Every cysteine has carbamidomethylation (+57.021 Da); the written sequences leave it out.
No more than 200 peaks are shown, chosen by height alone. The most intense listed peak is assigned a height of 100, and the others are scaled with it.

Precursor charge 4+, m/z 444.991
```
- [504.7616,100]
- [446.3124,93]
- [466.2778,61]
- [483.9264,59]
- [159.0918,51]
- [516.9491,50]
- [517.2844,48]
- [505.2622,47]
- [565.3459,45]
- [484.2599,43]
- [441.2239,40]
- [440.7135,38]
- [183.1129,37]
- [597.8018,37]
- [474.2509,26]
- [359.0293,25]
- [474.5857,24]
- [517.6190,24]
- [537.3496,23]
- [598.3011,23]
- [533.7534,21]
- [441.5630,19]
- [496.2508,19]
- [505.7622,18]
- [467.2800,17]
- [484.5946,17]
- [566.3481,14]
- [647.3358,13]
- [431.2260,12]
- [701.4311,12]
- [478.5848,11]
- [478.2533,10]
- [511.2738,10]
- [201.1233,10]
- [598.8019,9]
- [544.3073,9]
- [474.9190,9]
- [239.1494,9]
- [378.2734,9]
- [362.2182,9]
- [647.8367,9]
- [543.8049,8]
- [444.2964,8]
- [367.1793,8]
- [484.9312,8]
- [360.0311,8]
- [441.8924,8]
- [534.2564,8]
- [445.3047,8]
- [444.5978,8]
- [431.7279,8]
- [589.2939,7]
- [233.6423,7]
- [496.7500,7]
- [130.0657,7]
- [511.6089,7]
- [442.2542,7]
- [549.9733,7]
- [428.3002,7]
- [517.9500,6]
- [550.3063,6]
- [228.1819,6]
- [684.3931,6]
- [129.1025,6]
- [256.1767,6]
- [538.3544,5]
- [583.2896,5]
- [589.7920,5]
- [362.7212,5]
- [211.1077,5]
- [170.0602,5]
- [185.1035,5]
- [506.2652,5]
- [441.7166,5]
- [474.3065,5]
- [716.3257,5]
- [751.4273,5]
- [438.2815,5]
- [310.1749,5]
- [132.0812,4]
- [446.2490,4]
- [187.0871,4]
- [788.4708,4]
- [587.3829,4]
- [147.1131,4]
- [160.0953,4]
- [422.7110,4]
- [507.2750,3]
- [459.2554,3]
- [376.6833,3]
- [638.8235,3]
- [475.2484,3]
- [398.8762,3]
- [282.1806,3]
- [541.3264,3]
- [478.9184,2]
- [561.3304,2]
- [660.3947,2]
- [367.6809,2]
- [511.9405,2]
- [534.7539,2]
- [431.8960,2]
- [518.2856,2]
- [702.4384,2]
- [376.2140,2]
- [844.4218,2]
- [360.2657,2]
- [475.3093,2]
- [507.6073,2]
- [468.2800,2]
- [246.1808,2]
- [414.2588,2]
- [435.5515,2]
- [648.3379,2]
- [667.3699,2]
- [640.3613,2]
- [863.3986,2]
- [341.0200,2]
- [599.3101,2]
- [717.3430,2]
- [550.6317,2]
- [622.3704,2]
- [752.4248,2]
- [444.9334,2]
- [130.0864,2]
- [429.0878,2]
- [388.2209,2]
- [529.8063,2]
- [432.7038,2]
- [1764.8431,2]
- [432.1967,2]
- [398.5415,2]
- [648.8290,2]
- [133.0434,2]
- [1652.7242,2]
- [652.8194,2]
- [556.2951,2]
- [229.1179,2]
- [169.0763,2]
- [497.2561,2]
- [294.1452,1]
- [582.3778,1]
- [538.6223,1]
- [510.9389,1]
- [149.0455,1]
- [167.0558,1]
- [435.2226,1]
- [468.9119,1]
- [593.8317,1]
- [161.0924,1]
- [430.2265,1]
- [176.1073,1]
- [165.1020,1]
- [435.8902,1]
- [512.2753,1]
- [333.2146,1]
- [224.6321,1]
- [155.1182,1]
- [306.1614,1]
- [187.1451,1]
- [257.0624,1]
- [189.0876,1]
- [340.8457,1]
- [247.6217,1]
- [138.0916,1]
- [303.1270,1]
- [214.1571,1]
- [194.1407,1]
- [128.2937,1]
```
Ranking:
1) EVVRVWFCNRRQK, 0.99
Modified residues: only the fixed ones
Chemical formula: C78H125N27O19S
Calculated mass: 1775.9366 Da
Bond coverage: 9 of 12
Observed mass: 1775.935 Da
Fragment matches: 504.76 (y7^2) | 466.28 (b4-H2O) | 483.93 (y10^3) | 159.09 (immonium W) | 516.95 (y11^3) | 517.28 (y11^3 M+1) | 505.26 (y7^2 M+1) | 565.35 (b5-H2O) | 484.26 (y10^3 M+1) | 597.80 (y8^2) | 517.62 (y11^3 M+2) | 598.30 (y8^2 M+1) | 496.25 (y7-NH3^2) | 505.76 (y7^2 M+2) | 467.28 (b4-H2O M+1) | 484.59 (y10^3 M+2) | 566.35 (b5-H2O M+1) | 647.34 (y9^2) | 431.23 (y6^2) | 201.12 (a2) | 598.80 (y8^2 M+2) | 647.84 (y9^2 M+1) | 484.93 (y10^3 M+3) | 431.73 (y6^2 M+1) | 589.29 (y8-NH3^2) | 233.64 (b4-H2O^2) | 496.75 (y7-NH3^2 M+1) | 442.25 (RVW internal) | 549.97 (y12^3) | 517.95 (y11^3 M+3) | 550.31 (y12^3 M+1) | 228.18 (VR-CO internal) | 684.39 (y5-NH3) | 129.10 (y1-H2O) | 256.18 (VR internal) | 589.79 (y8-NH3^2 M+1) | 211.11 (b2-H2O) | 506.27 (y7^2 M+3) | 751.43 (b6-H2O) | 310.17 (b3-H2O) | 147.11 (y1) | 160.10 (immonium W M+1) | 422.71 (y6-NH3^2) | 638.82 (y9-NH3^2) | 541.33 (VRVW internal) | 431.90 (y9^3) | 376.21 (b6-H2O^2) | 844.42 (y6-NH3) | 468.28 (b4-H2O M+2) | 648.34 (y9^2 M+2) | 752.42 (b6-H2O M+1) | 130.09 (y1-NH3) | 133.04 (immonium C(cam)) | 229.12 (b2) | 497.26 (y7-NH3^2 M+2) | 138.09 (y2^2)

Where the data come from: Organism: Homo sapiens. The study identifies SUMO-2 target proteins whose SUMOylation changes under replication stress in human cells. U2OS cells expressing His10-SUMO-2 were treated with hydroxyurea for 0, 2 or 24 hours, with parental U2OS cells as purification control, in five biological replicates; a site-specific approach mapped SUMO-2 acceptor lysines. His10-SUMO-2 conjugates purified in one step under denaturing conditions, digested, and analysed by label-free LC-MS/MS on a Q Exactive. Recorded for this sample: strain: U2OS; extract: His10-SUMO-2 conjugate purification (denaturing). Peptides were produced with trypsin as the protease. The experiment used HCD for fragmentation.